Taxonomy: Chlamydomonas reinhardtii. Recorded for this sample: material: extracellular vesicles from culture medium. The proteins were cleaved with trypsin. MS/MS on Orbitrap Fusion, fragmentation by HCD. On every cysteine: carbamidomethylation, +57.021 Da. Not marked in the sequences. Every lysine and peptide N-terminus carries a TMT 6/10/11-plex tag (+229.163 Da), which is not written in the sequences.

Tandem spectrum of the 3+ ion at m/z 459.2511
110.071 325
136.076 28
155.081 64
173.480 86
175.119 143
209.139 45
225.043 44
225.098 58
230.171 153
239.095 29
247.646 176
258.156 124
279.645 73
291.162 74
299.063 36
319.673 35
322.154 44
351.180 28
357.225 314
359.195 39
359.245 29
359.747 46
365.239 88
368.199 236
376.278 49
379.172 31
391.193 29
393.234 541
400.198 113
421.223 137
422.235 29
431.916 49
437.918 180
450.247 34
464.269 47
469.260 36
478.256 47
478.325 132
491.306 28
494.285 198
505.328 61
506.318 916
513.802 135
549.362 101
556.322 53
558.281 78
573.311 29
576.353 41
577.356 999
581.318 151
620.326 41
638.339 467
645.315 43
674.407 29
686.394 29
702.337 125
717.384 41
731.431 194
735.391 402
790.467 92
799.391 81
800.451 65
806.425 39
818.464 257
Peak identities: 577.356: b3, 506.318: b2, 393.234: b1, 638.339: y6-CH4SO, 735.391: y7-CH4SO, 110.071: immonium H, 357.225: y3-CH4SO, 818.464: b6, 368.199: y7-CH4SO++, 494.285: y4-CH4SO, 731.431: b5, 437.918: precursor-CH4SO+++, 247.646: y4-CH4SO++, 230.171: tag ion, 581.318: y5-CH4SO, 175.119: y1, 421.223: y3, 478.325: a2, 702.337: y6, 258.156: y2-CH4SO, 400.198: y7++, 549.362: a3, 790.467: a6, 365.239: a1, 799.391: y7, 558.281: y4, 279.645: y4++, 800.451: b6-H2O, 155.081: internal PG, 225.098: internal SH, 322.154: y2, 645.315: y5, 806.425: y8-CH4SO, 469.260: b7-H2O++, 379.172: internal PGSH, 391.193: y7-H2O++, 674.407: b4, 136.076: immonium Y
What it could be:
1) YLAPGSHVM[Oxidation]R, 99%
PTMs: oxidation on M9 | Elemental formula: C58[13C]4H99N16[15N]O16S | Matched intensity: 86% | Bond coverage: 9 of 9 | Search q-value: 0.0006 | Species: Chlamydomonas reinhardtii | Precursor neutral mass: 1374.731 Da | Stretches of unproven order: none